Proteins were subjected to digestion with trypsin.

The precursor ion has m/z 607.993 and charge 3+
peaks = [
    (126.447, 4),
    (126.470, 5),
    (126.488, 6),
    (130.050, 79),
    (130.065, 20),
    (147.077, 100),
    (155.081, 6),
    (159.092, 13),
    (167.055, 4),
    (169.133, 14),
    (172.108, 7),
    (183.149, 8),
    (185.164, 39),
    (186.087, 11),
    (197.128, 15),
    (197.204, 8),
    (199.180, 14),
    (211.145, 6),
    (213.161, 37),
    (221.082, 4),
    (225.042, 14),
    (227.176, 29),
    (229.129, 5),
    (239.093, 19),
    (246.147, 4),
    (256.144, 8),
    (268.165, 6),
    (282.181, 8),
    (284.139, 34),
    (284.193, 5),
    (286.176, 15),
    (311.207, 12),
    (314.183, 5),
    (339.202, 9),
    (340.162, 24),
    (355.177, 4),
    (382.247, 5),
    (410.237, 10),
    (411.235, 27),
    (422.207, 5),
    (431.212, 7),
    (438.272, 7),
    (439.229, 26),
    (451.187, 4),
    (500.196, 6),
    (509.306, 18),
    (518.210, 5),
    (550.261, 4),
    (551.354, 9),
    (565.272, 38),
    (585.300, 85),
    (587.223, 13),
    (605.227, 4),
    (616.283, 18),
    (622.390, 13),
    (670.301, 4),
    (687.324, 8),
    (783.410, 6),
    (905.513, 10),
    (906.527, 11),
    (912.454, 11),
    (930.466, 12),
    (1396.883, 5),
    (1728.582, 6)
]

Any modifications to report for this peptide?
The answer is no.

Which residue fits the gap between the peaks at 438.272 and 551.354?
The two peaks differ by 113.082; this matches leucine or isoleucine (L/I), residue mass 113.084.

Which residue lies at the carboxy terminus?
That is glutamine (Q).

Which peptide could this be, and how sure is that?
VLAGPIAPWFGQPGQGVQ
Match confidence: high, 99%

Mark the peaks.
130.050 y1-NH3+, 147.077 y1+, 155.081 int(GP), 159.092 Imm-W, 183.149 int(PI-CO), 185.164 a2+, 186.087 int(GQ), 211.145 int(PI), 213.161 b2+, 246.147 y2+, 256.144 int(PW-CO), 268.165 int(GPI), 282.181 int(PIA), 284.139 int(PW), 284.193 b3+, 339.202 int(LAGP), 340.162 int(GQPG), 355.177 int(APW), 438.272 b5+, 439.229 int(PGQGV), 551.354 b6+, 585.300 y6+, 622.390 b7+, 905.513 b9+

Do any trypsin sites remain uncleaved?
No, none.

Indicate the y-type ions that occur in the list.
y1, y2 and y6.